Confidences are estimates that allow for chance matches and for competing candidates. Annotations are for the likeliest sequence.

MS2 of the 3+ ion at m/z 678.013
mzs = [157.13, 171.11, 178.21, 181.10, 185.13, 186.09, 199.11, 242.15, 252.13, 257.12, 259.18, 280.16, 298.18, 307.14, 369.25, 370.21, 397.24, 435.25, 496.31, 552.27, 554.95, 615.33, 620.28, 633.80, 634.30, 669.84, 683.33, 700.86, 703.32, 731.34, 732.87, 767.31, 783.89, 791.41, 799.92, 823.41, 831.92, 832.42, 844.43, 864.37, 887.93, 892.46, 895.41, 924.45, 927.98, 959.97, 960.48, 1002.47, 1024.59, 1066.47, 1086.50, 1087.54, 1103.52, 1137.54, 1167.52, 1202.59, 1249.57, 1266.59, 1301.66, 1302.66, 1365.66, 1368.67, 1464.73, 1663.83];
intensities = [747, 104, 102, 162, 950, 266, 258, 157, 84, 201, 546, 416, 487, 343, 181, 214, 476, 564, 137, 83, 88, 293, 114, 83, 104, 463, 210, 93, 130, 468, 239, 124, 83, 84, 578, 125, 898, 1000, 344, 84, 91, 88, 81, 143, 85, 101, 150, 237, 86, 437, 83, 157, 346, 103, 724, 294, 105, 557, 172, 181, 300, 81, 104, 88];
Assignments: 307.14 -> y2 +C[+57.0215]K | 620.28 -> y5 +NAQ | 767.31 -> y6 +M[+15.9949] | 895.41 -> y7 +K | 1066.47 -> y9 +GN | 1167.52 -> y10 +T | 1266.59 -> y11 +V | 633.80 -> y11²⁺ | 1365.66 -> y12 +V | 683.33 -> y12²⁺ | 1464.73 -> y13 +V | 732.87 -> y13²⁺ | 831.92 -> y15²⁺ +PT | 924.45 -> y17²⁺ +GQ | 959.97 -> y18²⁺ +A | 185.13 -> b2 +IA | 242.15 -> b3 +G | 370.21 -> b4 +Q | 703.32 -> y6-CH4SO | 1002.47 -> y9-CH4SO | 1103.52 -> y10-CH4SO | 1202.59 -> y11-CH4SO | 1249.57 -> y11-NH3 | 1301.66 -> y12-CH4SO | 700.86 -> y13-CH4SO²⁺ | 799.92 -> y15-CH4SO²⁺ | 823.41 -> y15-NH3²⁺ | 892.46 -> y17-CH4SO²⁺ | 927.98 -> y18-CH4SO²⁺ | 157.13 -> a2 | 171.11 -> internal PT-CO | 181.10 -> internal PT-H2O | 186.09 -> internal GQ | 199.11 -> internal PT | 257.12 -> internal AGQ | 280.16 -> internal PTV-H2O | 298.18 -> internal PTV | 397.24 -> internal PTVV | 496.31 -> internal PTVVV | 634.30 -> y11²⁺+i | 832.42 -> y15²⁺+i | 960.48 -> y18²⁺+i | 1302.66 -> y12-CH4SO+i
Candidate: IAGQPTVVVTGNKM[+15.9949]NAQC[+57.0215]K
Probability correct: 99%
Next best: none
Molecular formula: C84H146N26O28S2
Monoisotopic mass: 2031.0241 Da
Share of listed intensity explained: 75%
Protein: GldM (gldM, A5FIT0)
Protein's organism: Flavobacterium johnsoniae
Order not fixed by the main ion series: P5-T6, G11-N12, N15-Q17, C18-K19

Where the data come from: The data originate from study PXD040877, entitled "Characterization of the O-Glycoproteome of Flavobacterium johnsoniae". The biological material was derived from Flavobacterium johnsoniae UW101. Sample details: strain: UW101; extract: SDS-PAGE gel bands, trypsin digest. enzyme=trypsin. Data acquired on Orbitrap Fusion Lumos.